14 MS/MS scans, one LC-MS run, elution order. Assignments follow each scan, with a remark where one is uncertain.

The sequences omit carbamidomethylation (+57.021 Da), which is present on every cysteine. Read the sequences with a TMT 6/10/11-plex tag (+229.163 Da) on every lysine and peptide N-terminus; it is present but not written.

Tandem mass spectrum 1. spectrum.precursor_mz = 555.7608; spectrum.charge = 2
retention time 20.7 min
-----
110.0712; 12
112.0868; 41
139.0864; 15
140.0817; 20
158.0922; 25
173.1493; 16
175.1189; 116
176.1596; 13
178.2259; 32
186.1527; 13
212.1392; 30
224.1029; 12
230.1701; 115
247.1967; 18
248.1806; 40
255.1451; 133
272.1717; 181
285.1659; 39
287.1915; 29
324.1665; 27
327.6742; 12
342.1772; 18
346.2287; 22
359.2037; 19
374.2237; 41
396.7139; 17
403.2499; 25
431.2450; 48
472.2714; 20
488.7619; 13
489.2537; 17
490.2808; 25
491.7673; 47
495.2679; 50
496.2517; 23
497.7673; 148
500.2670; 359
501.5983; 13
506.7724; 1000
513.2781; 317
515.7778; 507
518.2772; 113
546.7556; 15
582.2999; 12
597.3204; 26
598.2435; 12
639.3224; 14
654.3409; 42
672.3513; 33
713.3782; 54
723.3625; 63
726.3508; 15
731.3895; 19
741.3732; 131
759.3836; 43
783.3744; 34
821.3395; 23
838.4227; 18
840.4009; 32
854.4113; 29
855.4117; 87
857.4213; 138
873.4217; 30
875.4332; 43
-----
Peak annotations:
y1 +R	175.12
y2 +P	272.17
y3 +S	359.20
y5 +PG	513.28
b1 +G	287.19
b2 +S	374.22
b3 +G	431.25
b4 +S[Phospho]	598.24
y1-NH3	158.09
y2-NH3	255.15
y3-NH3	342.18
y5-H2O	495.27
y5-NH3	496.25
y6-H3PO4	582.30
y7-H3PO4	639.32
y8-H3PO4	726.35
b4-H3PO4	500.27
b5-H3PO4	597.32
b6-H3PO4	654.34
b7-H3PO4	741.37
b7-H2O	821.34
b8-H3PO4	838.42
a2	346.23
a3	403.25
precursor-H3PO4++	506.77
precursor-H2O++	546.76
imm R-NH3	112.09
cleaved tag	230.17
Top candidate: GSGS[Phospho]PGSPR
Posterior probability: 99%
Backbone bonds with an ion: 7 of 8 | Protein match: Codanin-1 (Cdan1, Q8CC12)

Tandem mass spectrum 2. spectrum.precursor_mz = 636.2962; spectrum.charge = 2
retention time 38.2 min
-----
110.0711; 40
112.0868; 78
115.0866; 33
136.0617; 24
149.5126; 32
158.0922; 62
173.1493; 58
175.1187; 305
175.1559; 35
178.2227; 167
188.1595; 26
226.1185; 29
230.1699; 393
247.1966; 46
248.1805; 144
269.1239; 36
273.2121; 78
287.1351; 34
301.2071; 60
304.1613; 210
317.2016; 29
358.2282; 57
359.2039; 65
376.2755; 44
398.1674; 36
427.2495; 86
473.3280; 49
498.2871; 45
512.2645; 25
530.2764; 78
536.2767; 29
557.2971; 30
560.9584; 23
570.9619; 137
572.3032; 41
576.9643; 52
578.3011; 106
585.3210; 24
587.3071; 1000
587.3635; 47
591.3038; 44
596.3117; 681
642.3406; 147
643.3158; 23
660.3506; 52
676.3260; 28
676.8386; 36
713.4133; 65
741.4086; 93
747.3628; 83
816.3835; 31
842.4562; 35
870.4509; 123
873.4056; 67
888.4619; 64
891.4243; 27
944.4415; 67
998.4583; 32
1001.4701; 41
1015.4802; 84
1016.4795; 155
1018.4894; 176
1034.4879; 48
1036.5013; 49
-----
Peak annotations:
y1 +R	175.12
y2 +E	304.16
y6	676.33
y7 +A	747.36
b1 +A	301.21
b2 +G	358.23
y1-NH3	158.09
y2-NH3	287.14
y8-H3PO4	816.38
y9-H3PO4	873.41
b3-H3PO4	427.25
b4-H3PO4	498.29
b5-H3PO4	585.32
b6-H3PO4	642.34
b7-H3PO4	741.41
b8-H3PO4	870.45
a1	273.21
precursor-H3PO4++	587.31
imm R-NH3	112.09
cleaved tag	230.17
Top candidate: AGS[Phospho]ASGVEER
Posterior probability: 99%
Backbone bonds with an ion: 6 of 9 | Protein match: ADP-ribosylation factor-like protein 6-interacting protein 4 (Arl6ip4, Q9JM93)

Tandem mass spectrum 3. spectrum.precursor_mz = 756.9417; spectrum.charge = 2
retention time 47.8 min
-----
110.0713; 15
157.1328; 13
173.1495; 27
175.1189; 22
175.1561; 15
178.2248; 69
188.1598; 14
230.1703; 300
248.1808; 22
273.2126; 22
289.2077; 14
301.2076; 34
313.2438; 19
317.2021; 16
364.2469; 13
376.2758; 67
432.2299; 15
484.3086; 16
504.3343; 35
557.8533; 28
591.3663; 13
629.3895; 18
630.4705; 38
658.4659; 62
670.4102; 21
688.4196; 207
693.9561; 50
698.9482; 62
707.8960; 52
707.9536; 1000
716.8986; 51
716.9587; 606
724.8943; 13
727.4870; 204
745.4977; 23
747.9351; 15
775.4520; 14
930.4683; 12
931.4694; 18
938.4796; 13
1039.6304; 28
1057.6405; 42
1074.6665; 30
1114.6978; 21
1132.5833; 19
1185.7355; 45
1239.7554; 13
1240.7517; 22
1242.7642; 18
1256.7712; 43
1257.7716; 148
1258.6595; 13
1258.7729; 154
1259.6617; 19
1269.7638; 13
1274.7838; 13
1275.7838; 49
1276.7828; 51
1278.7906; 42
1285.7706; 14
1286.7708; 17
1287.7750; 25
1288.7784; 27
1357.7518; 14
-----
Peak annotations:
y1 +K	376.28
y2 +Q	504.33
y3 +S	591.37
y4 +P	688.42
b1 +A	301.21
b2 +K	658.47
y4-H2O	670.41
y6-H3PO4	1114.70
y6-H3PO4++	557.85
b3-H3PO4	727.49
b6-H3PO4	1039.63
a1	273.21
a2	630.47
precursor-H3PO4++	707.95
precursor-H2O++	747.94
cleaved tag	230.17
Top candidate: AKS[Phospho]PSQK
Posterior probability: 99%
Backbone bonds with an ion: 6 of 6 | Protein match: Core histone macro-H2A.1 (Macroh2a1, Q9QZQ8)

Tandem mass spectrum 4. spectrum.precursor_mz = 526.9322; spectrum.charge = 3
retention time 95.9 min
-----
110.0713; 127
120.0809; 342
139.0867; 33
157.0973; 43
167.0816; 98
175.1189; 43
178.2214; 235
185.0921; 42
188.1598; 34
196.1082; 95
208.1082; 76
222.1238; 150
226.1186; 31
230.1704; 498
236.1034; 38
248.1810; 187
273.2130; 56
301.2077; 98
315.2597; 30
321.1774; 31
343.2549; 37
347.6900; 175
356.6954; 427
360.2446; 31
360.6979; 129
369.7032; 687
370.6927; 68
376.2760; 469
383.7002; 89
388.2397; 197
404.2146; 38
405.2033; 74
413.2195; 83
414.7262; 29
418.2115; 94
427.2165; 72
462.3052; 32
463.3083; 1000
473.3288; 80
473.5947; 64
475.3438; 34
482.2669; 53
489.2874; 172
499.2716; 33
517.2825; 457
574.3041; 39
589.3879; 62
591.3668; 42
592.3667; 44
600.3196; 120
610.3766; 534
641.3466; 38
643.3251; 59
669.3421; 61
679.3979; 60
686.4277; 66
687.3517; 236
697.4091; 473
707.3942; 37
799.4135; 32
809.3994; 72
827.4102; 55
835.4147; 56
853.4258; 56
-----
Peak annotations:
y1 +K	376.28
y2 +S	463.31
y3 +F	610.38
y4 +S	697.41
b1 +A	301.21
b2 +S	388.24
b3 +E	517.28
y3-H2O	592.37
y4-H2O	679.40
b3-H2O	499.27
b4-H2O	600.32
b5-H3PO4	687.35
a1	273.21
a2	360.24
a3	489.29
PS-CO internal	157.10
PS-H2O internal	167.08
PS internal	185.09
imm F	120.08
cleaved tag	230.17
Top candidate: ASETS[Phospho]PSFSK
Posterior probability: 75%
Other contenders: ASET[Phospho]SPSFSK, probability 20%
Localization is not certain.
Protein match: Ataxin-2 (Atxn2, O70305)

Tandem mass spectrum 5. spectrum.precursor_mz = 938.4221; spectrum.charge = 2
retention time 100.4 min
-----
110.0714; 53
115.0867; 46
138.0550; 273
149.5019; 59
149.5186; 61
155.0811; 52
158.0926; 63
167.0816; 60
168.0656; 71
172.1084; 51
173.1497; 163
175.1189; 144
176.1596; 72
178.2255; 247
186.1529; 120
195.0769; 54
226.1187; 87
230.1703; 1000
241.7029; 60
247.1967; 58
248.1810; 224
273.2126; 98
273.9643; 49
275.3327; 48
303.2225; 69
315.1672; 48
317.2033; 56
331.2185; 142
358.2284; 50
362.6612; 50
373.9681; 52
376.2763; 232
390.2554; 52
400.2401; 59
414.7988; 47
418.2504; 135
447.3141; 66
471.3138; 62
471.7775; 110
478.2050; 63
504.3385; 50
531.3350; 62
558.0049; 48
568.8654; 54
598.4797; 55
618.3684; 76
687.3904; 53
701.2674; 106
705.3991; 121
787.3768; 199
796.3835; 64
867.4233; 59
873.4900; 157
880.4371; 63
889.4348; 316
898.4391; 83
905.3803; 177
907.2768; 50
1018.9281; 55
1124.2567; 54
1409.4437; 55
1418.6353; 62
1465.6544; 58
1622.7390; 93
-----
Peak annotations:
y8	905.38
b1 +T	331.22
b2 +S	418.25
b3 +L	531.34
b4 +S	618.37
b5 +S	705.40
b2-H2O	400.24
b5-H2O	687.39
b7-H3PO4	873.49
b13-H3PO4++	787.38
a1	303.22
a2	390.26
precursor-H3PO4++	889.43
PGRDCD internal	701.27
cleaved tag	230.17
Top candidate: TSLSSVS[Phospho]PGRDCDVS
Posterior probability: 98%
Backbone bonds with an ion: 6 of 14 | Protein match: E3 ubiquitin-protein ligase Topors (Topors, Q80Z37)

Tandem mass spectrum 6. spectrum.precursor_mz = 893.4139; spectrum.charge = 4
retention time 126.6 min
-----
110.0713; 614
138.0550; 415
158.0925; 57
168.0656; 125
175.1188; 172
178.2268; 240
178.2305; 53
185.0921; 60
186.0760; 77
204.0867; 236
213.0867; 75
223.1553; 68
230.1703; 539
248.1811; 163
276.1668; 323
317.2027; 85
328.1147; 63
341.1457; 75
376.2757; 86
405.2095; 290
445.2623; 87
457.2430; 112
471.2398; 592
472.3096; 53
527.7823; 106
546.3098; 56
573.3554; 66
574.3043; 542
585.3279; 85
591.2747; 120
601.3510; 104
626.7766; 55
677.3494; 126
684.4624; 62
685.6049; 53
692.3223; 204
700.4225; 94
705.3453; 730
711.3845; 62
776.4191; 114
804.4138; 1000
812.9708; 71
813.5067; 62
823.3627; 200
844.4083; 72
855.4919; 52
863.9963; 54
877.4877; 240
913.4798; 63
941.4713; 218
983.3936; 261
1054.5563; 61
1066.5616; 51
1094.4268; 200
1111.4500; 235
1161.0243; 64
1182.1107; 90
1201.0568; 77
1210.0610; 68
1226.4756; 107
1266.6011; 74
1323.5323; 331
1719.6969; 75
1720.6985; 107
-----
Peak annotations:
y1 +R	175.12
y2 +T	276.17
y3 +E	405.21
y5 +AD	591.27
y6 +T	692.32
y7 +M	823.36
y8 +C	983.39
y9 +Q	1111.45
y10 +D	1226.48
y11 +P	1323.53
b1 +S	317.20
b2 +Q	445.26
b3 +E	574.30
b4 +M	705.35
b5 +V	804.41
b6 +H	941.47
b6++	471.24
b7 +L	1054.56
b7++	527.78
b10++ +VNK	812.97
b11++ +E	877.49
b11+++	585.33
y1-NH3	158.09
y9-NH3	1094.43
y15-H3PO4	1719.70
y19-H3PO4++	1210.06
y20-H3PO4++	1266.60
a3	546.31
a4	677.35
a5	776.42
a6	913.48
PS internal	185.09
PD internal	213.09
PDQ internal	341.15
NK internal	472.31
NKE internal	601.35
LVNK internal	684.46
VNKE internal	700.42
imm H	110.07
cleaved tag	230.17
y15-H3PO4 13C	1720.70
Top candidate: SQEMVHLVNKEPSET[Phospho]PDQCMTADETR
Posterior probability: 70%
Other contenders: SQEMVHLVNKEPS[Phospho]ETPDQCMTADETR, probability 30%
Localization is not certain.
Protein match: CD44 antigen (Cd44, P15379)

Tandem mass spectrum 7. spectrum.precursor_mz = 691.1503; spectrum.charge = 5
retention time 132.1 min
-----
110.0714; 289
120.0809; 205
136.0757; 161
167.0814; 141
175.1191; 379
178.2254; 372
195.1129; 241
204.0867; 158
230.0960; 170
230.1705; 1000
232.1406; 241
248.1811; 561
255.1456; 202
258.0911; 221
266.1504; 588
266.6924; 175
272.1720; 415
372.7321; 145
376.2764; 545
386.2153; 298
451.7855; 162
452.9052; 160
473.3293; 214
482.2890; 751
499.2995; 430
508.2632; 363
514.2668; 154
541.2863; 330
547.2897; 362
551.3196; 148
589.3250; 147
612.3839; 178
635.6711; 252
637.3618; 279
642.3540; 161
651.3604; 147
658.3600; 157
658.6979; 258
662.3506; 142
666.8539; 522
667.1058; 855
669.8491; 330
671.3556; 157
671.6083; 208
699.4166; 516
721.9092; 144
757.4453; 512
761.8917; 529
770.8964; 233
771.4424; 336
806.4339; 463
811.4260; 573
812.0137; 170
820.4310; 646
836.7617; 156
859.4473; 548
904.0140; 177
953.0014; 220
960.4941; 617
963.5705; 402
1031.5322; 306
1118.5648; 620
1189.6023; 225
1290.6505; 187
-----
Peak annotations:
y1 +R	175.12
y2 +P	272.17
y3 +N	386.22
y4 +L	499.30
y5 +L	612.38
y6 +S	699.42
y7 +C	859.45
y8 +T	960.49
y9 +A	1031.53
y10 +S	1118.56
y11 +A	1189.60
y12 +T	1290.65
b10+++	452.91
b12++ +PS	770.90
b12+++	514.27
b13++ +V	820.43
b13+++	547.29
b16++ +PPA	953.00
b16+++	635.67
y2-NH3	255.15
b7-H3PO4	963.57
b7-H3PO4++	482.29
b10-H2O++	669.85
b12-H3PO4++	721.91
b12-H2O++	761.89
b13-H3PO4++	771.44
b13-H2O++	811.43
b16-H3PO4++	904.01
PP internal	195.11
PC-CO internal	230.10
PC internal	258.09
PAP internal	266.15
cleaved tag	230.17
Top candidate: SRPAPRS[Phospho]PPTPSVPPAPCTASATCSLLNPR
Posterior probability: 60%
Other contenders: S[Phospho]RPAPRSPPTPSVPPAPCTASATCSLLNPR, probability 35%
Localization is not certain.
Protein match: Polynucleotide 5'-hydroxyl-kinase NOL9 (Nol9, Q3TZX8)

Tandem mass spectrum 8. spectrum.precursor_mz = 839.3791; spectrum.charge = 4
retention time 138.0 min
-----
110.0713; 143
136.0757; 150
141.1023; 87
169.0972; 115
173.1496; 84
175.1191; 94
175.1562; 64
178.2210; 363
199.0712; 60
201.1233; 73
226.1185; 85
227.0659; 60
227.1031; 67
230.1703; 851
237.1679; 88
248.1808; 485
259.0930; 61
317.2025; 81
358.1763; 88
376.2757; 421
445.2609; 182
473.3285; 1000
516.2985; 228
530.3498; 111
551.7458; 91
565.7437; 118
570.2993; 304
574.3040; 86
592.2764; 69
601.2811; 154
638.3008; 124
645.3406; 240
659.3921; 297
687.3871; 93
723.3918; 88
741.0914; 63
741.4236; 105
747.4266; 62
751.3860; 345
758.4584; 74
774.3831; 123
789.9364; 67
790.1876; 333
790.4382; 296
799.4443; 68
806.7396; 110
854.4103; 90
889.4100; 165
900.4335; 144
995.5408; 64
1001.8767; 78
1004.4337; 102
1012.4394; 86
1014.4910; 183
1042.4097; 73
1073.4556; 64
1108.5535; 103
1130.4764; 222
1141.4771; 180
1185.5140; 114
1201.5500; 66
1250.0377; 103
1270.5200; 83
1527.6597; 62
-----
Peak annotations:
y1 +K	376.28
y2 +P	473.33
y2++	237.17
y4 +GE	659.39
y5 +V	758.46
y13++	900.43
y15++ +EV	1014.49
b1 +S	317.20
b3 +GA	445.26
b4 +A	516.30
b5 +E	645.34
b6 +E	774.38
b7 +D	889.41
b8 +D	1004.43
b9-H3PO4	1073.46
b10-H3PO4	1130.48
b20-H3PO4++	1185.51
b21-H3PO4++	1250.04
imm Y	136.08
cleaved tag	230.17
Top candidate: SGAAEEDDS[Phospho]GVEVYYREGEDEVGEPK
Posterior probability: 99%
Backbone bonds with an ion: 13 of 25 | Protein match: Protein RRP5 homolog (Pdcd11, Q6NS46)

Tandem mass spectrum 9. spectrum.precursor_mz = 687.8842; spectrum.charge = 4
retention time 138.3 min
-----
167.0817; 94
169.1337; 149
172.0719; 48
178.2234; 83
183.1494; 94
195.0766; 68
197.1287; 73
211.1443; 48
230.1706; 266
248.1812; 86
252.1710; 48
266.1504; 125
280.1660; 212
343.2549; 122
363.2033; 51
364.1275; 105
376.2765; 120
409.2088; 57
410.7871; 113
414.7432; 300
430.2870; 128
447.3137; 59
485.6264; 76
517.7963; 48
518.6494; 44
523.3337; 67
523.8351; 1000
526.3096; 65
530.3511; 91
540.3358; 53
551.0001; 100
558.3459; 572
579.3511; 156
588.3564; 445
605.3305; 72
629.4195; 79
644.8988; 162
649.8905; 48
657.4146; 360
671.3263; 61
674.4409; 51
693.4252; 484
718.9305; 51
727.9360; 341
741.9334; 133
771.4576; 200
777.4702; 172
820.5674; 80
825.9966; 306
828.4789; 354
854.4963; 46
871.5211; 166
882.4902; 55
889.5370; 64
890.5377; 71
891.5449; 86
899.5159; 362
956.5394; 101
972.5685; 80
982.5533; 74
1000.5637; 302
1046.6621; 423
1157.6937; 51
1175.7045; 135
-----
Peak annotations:
y1 +K	376.28
y3 +SK	820.57
y3++	410.79
y5 +PE	1046.66
y5++	523.84
y6 +E	1175.70
y6++	588.36
y7++ +I	644.90
y8++ +P	693.43
b1 +L	343.25
b2 +S	430.29
b3 +Q	558.35
b4 +V	657.41
b5 +N	771.46
b6 +G	828.48
b7 +A	899.52
b8 +T	1000.56
y6-H2O	1157.69
y6-H2O++	579.35
y9-H3PO4++	727.94
y10-H3PO4++	777.47
y11-H3PO4++	826.00
b3-H2O	540.34
b7-NH3	882.49
b8-H2O	982.55
a3	530.35
a4	629.42
a7	871.52
a8	972.57
PV-CO internal	169.13
NG internal	172.07
PI-CO internal	183.15
PV internal	197.13
PI internal	211.14
PVS[Phospho] internal	364.13
cleaved tag	230.17
Top candidate: LSQVNGATPVS[Phospho]PIEPESKK
Posterior probability: 99%
Backbone bonds with an ion: 14 of 18 | Protein match: Myb-binding protein 1A (Mybbp1a, Q7TPV4)

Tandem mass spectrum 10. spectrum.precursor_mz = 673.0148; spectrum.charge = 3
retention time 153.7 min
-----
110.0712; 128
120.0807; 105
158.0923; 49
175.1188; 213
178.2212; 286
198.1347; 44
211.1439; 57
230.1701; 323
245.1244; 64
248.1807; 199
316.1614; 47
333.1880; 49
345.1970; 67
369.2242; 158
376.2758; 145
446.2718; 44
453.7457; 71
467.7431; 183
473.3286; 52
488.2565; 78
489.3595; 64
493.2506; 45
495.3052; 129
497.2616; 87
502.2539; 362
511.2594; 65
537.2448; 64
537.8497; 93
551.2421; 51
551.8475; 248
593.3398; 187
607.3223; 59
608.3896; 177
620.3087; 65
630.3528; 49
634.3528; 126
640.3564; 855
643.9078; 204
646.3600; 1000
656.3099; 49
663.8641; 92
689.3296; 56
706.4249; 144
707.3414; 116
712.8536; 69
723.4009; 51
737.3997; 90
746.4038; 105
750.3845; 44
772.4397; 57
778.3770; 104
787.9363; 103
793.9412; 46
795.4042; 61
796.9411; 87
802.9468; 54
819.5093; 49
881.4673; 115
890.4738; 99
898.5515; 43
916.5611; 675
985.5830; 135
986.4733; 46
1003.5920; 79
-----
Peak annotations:
y1 +R	175.12
y3 +AS	333.19
y4 +L	446.27
y5 +F	593.34
y6 +I	706.42
y7 +L	819.51
y8 +P	916.56
b1 +D	345.20
b4 +STS	620.31
b5 +S	707.34
b6 +A	778.38
b7++ +R	467.74
b8++ +S[Phospho]	551.24
b10++ +PL	656.31
b11++ +I	712.85
y1-NH3	158.09
y2-NH3	245.12
y3-NH3	316.16
y8-H2O	898.55
y9-H3PO4	985.58
y15-H3PO4++	787.94
b5-H2O	689.33
b8-H3PO4++	502.25
b10-H3PO4++	607.32
b11-H3PO4++	663.86
b12-H3PO4++	737.40
b13-H3PO4++	793.94
a6	750.38
precursor-H3PO4+++	640.36
PL internal	211.14
imm F	120.08
cleaved tag	230.17
Top candidate: DSTSSARS[Phospho]PLIFLASR
Posterior probability: 99%
Backbone bonds with an ion: 12 of 15 | Protein match: G-protein coupled receptor 39 (Gpr39, Q5U431)

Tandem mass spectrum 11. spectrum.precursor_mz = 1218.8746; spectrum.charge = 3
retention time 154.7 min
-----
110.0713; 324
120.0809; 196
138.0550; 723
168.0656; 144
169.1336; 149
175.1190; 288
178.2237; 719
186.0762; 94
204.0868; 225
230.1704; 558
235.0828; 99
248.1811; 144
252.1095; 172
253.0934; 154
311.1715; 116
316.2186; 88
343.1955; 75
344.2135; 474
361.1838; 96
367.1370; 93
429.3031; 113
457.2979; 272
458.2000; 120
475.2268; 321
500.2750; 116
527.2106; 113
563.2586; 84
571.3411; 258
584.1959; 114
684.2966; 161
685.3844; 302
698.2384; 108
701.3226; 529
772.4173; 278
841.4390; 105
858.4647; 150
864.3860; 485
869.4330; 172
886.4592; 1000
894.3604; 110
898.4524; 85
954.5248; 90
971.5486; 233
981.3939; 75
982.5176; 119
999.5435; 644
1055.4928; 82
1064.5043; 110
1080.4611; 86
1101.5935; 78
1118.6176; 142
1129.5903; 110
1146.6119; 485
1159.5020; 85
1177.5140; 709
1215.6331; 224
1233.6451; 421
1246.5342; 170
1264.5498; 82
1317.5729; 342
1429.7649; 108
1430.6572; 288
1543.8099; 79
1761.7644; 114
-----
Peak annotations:
y1 +R	175.12
y3 +GE	361.18
y4 +N	475.23
y6 +PE	701.32
y7 +Y	864.39
y9 +SE	1080.46
y10 +P	1177.51
b1 +N	344.21
b2 +L	457.30
b3 +N	571.34
b4 +N	685.38
b5 +S	772.42
b6 +N	886.46
b7 +L	999.54
b8 +F	1146.61
b9 +S	1233.65
b11 +PV	1429.76
b12 +N	1543.81
b14++ +HD	898.45
y4-NH3	458.20
y6-NH3	684.30
y10-H2O	1159.50
y11-H3PO4	1246.53
y12-H3PO4	1317.57
y13-H3PO4	1430.66
y16-H3PO4	1761.76
b6-NH3	869.43
b7-NH3	982.52
b8-NH3	1129.59
b9-H2O	1215.63
b17-NH3++	1055.49
a1	316.22
a2	429.30
a6	858.46
a7	971.55
a8	1118.62
NH internal	252.11
HD internal	253.09
PVN internal	311.17
NHD internal	367.14
PENGE internal	527.21
PVNHD internal	563.26
imm H	110.07
imm F	120.08
cleaved tag	230.17
Top candidate: NLNNSNLFSPVNHDSEDLAS[Phospho]PSEYPENGER
Posterior probability: 99%
Backbone bonds with an ion: 19 of 29 | Protein match: Nuclear pore complex protein Nup98-Nup96 (Nup98, Q6PFD9)

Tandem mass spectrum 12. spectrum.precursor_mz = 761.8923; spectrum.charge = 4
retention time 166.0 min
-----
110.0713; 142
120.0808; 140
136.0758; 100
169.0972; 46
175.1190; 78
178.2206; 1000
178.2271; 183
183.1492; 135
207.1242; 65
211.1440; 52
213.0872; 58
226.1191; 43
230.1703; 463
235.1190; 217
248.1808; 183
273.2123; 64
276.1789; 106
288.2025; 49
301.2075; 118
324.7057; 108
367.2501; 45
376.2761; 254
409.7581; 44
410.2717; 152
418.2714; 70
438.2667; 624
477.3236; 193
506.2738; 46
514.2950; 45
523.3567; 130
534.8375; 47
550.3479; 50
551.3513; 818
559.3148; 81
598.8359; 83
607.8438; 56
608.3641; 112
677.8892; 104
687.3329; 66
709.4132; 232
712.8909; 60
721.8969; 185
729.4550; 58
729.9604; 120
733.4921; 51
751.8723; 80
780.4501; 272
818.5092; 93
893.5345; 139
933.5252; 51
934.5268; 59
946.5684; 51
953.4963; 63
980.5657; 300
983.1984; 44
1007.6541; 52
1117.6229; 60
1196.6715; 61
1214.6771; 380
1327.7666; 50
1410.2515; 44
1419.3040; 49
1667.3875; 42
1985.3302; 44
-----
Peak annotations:
y1 +K	376.28
y2 +T	477.32
y3 +M	608.36
y4 +T	709.41
y5 +A	780.45
y6 +L	893.53
y7 +S	980.57
y8 +H	1117.62
y8++	559.31
y9 +P	1214.68
y9++	607.84
y10 +L	1327.77
b1 +A	301.21
b2 +H	438.27
b3 +L	551.35
b3++	276.18
b4++ +P	324.71
b6 +LG	818.51
b6++	409.76
b7 +Q	946.57
y9-H2O	1196.67
y9-H2O++	598.84
a1	273.21
a2	410.27
a3	523.36
LP-CO internal	183.15
PH-CO internal	207.12
LP internal	211.14
PH internal	235.12
PHSLA internal	506.27
imm H	110.07
cleaved tag	230.17
Top candidate: AHLPLGQS[Phospho]NSCGSVLPHSLATMTK
Posterior probability: 45%
Other contenders: AHLPLGQSNS[Phospho]CGSVLPHSLATMTK, probability 30%; AHLPLGQSNSCGS[Phospho]VLPHSLATMTK, probability 25%
Localization is not certain.
Protein match: Pleckstrin homology-like domain family B member 2 (Phldb2, Q8K1N2)

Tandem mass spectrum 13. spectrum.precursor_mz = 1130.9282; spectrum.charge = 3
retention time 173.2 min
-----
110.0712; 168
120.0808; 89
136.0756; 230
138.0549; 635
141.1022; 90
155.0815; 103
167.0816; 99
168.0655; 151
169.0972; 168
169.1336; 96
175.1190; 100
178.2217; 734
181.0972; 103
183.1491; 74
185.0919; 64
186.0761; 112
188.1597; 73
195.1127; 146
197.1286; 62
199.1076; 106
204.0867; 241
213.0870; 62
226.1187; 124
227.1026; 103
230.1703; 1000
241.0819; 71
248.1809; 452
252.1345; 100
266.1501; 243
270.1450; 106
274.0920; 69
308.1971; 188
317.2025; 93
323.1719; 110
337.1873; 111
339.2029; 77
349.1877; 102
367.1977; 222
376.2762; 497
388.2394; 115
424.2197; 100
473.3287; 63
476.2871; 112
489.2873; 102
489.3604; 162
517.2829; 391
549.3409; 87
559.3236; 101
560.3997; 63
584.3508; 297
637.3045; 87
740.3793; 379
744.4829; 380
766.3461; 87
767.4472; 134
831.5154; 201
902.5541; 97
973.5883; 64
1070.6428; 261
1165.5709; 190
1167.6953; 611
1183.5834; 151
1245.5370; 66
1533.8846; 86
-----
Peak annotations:
y1 +K	376.28
y2 +L	489.36
y3 +A	560.40
y5 +PS	744.48
y6 +S	831.52
y7 +A	902.55
y8 +A	973.59
y9 +P	1070.64
y10 +P	1167.70
y10++	584.35
y14	1533.88
y14++	767.45
b1 +S	317.20
b2 +A	388.24
b3 +E	517.28
b6-H3PO4	740.38
b11-H3PO4	1183.58
a3	489.29
PAT-H2O internal	252.13
PPA internal	266.15
PAT internal	270.15
PPL internal	308.20
PPAA internal	337.19
PATP internal	367.20
PPAAS internal	424.22
PPLPA internal	476.29
cleaved tag	230.17
Top candidate: SAEPGS[Phospho]PGTSTPPLPATPPATPPAASPSALK
Posterior probability: 85%
Backbone bonds with an ion: 13 of 30 | Protein match: DNA replication factor Cdt1 (Cdt1, Q8R4E9)

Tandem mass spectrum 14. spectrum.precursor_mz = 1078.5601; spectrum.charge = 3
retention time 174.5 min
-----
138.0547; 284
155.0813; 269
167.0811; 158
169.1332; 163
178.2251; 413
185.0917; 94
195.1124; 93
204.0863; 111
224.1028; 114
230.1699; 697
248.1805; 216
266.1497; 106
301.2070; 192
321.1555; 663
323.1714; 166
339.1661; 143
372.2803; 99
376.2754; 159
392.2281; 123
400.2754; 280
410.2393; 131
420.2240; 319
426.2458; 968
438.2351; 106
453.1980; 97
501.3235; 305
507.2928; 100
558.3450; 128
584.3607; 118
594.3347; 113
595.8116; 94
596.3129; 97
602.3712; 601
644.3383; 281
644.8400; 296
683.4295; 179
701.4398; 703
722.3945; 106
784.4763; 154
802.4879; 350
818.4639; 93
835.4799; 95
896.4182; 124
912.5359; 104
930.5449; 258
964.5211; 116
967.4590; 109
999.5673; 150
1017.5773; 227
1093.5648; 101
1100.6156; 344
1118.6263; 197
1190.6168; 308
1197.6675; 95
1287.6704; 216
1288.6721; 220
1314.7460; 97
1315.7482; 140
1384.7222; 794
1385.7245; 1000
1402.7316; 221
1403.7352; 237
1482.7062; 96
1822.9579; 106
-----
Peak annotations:
y4	426.25
y13	1482.71
b1 +A	301.21
b2 +V	400.28
b3 +T	501.32
b4 +T	602.37
b5 +V	701.44
b6 +T	802.49
b7 +Q	930.54
b8 +S	1017.58
b9 +T	1118.63
b11 +PV	1314.75
y6-H3PO4	594.33
y7-H3PO4	722.39
y8-H3PO4	835.48
y9-H3PO4	964.52
y10-H3PO4	1093.56
y11-H3PO4	1190.62
y11-H3PO4++	595.81
y12-H3PO4	1287.67
y12-H3PO4++	644.34
y13-H3PO4	1384.72
b4-H2O	584.36
b5-H2O	683.43
b6-H2O	784.48
b7-H2O	912.54
b8-H2O	999.57
b9-H2O	1100.62
b10-H2O	1197.67
a2	372.28
PG internal	155.08
PS-H2O internal	167.08
PS internal	185.09
PP internal	195.11
PGPS internal	339.17
PGPSV internal	438.24
PPEE internal	453.20
cleaved tag	230.17
y11-H3PO4++ 13C	596.31
y12-H3PO4++ 13C	644.84
y12-H3PO4 13C	1288.67
b11 13C	1315.75
y13-H3PO4 13C	1385.72
Top candidate: AVTTVTQSTPVPGPSVPPPEELQVS[Phospho]PGPR
Posterior probability: 99%
Backbone bonds with an ion: 12 of 28 | Protein match: Host cell factor 1 (Hcfc1, Q61191)

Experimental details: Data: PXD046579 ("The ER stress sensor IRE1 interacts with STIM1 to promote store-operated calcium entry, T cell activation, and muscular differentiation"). Sample species: Mus musculus. Experimental condition: strain: mouse embryonic fibroblasts; material: cells; medium: 25 mM glucose medium; extract: Fe-NTA phosphopeptide enrichment; mixed genotypes: IRE1 knockout and IRE1 knockout with IRE1-HA re-expression. The protease used was trypsin. Instrument used: Orbitrap Fusion Lumos. Fragmentation used: HCD.